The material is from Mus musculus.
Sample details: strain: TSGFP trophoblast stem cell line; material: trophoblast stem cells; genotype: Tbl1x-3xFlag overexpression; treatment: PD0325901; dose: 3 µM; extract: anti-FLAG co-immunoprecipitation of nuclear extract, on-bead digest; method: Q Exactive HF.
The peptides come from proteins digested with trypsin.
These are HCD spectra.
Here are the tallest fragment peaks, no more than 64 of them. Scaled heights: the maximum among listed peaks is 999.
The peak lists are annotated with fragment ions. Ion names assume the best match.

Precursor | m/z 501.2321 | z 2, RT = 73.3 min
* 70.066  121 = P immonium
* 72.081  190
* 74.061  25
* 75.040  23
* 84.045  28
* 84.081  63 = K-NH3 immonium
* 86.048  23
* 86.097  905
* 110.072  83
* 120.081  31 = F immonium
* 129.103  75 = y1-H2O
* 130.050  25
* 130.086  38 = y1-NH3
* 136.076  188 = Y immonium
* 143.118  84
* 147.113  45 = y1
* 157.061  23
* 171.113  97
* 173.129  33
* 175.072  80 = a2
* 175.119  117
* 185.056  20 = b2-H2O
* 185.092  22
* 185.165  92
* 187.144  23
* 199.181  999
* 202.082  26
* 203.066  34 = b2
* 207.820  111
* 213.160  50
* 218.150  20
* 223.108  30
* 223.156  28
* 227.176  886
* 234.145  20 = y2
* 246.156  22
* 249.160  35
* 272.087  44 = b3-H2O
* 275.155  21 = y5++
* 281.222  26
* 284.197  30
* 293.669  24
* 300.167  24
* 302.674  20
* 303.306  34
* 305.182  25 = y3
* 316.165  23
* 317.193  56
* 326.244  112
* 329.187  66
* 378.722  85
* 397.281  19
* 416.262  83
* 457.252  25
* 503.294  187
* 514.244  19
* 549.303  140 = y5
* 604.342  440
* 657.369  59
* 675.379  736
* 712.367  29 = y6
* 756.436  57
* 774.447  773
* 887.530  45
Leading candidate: DSSYPFASK (high, 90%)
PTMs: none | Precursor error: -0.5 ppm | Share of listed intensity explained: 12% | Bonds covered: 6 of 8 | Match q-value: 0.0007 | Measured neutral mass: 1000.450 Da | Order not shown by the fragments: D1-S2, P5-F6
Likely interfering peptide: LLVATSVAAR [z=2] - y1 = 175.119; b2 = 227.176; y2 = 246.156; y3 = 317.193; b3 = 326.244; b4 = 397.281; y4 = 416.262; y5 = 503.294; y6 = 604.342; y7 = 675.379; y8 = 774.447; y9 = 887.530